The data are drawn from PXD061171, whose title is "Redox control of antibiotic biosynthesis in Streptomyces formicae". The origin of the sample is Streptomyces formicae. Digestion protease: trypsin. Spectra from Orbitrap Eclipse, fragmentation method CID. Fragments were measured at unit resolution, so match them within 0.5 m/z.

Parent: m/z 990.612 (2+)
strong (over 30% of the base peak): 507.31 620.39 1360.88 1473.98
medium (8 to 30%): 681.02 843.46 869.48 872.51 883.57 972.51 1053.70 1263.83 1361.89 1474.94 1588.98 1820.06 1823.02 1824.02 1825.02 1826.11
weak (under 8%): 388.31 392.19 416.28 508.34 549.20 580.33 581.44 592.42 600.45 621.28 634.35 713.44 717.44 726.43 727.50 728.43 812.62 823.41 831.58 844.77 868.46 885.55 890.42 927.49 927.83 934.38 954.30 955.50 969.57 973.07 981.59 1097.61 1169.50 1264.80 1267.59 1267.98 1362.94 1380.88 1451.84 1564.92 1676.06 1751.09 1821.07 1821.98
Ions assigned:
  416.28 y3
  600.45 y5
  713.44 y6
  812.62 y7
  883.57 y8
  1053.70 y10
  1263.83 y12
  1360.88 y13
  681.02 y13 2+
  1473.98 y14
  1588.98 y15
  392.19 b1
  507.31 b2
  620.39 b3
  717.44 b4
  927.49 b6
  1097.61 b8
  1380.88 b11
  1451.84 b12
  1564.92 b13
  1676.06 b14-NH3
  592.42 a3
  981.59 p-H2O 2+
  508.34 b2 M+1
  621.28 b3 M+1
  1264.80 y12 M+1
  1361.89 y13 M+1
  1474.94 y14 M+1
What it could be: {"(+304.21)-SDLPPLGIAVLALQLR": "99%"}
Modified residues: a TMTpro tag on the N-terminus; Formula: C85[13C]7H159N21[15N]2O24; Intensity explained: 66%; Protein: Uncharacterized protein (KY5_5136, A0A291QF98); Residues whose order the peaks leave open: P5-L6, G7-I8, Q14-R16